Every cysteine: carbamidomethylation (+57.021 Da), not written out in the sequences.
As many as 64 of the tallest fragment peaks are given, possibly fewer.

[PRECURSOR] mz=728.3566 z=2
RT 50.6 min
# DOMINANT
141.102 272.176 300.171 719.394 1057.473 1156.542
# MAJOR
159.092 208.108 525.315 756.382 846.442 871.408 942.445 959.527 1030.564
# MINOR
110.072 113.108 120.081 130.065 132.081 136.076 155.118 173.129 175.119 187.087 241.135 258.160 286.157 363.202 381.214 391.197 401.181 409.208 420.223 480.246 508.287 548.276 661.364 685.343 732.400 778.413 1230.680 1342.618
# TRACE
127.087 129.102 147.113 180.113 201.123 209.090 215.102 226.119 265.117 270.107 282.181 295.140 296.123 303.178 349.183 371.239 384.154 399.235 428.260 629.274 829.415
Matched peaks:
y1 +R: 175.119
y3 +PV: 371.239
y4 +G: 428.260
y5 +P: 525.315
y6 +C: 685.343
y7 +A: 756.382
y8 +D: 871.408
y9 +A: 942.445
y10 +D: 1057.473
y11 +V: 1156.542
y12 +W: 1342.618
b2 +IW: 300.171
b3 +V: 399.235
y5-NH3: 508.287
a2: 272.176
internal VD: 215.102
internal WV-CO: 258.160
internal WV: 286.157
internal WVD: 401.181
imm W: 159.092
Putative peptide: IWVDADACPGPVR - firm
Modifications: only the fixed ones
Mass error: +0.7 ppm
Intensity explained: 49%
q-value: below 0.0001
From protein: UPF0178 protein MXAN_5526 (MXAN_5526, Q1D104)
Protein's organism: Myxococcus xanthus
Looks chimeric with: QPSIAINAIQASSR (2+), giving b2 226.119, y3 349.183, y4 420.223, y5 548.276, y6 661.364, y7 732.400, y8 846.442, y9 959.527, y10 1030.564, y12 1230.680

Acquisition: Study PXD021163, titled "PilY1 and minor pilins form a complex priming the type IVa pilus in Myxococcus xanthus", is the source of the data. Sample: Myxococcus xanthus DK 1622. Conditions of this sample: strain: DK1622 derivative. Cleaved with trypsin. Acquisition was done on Q Exactive.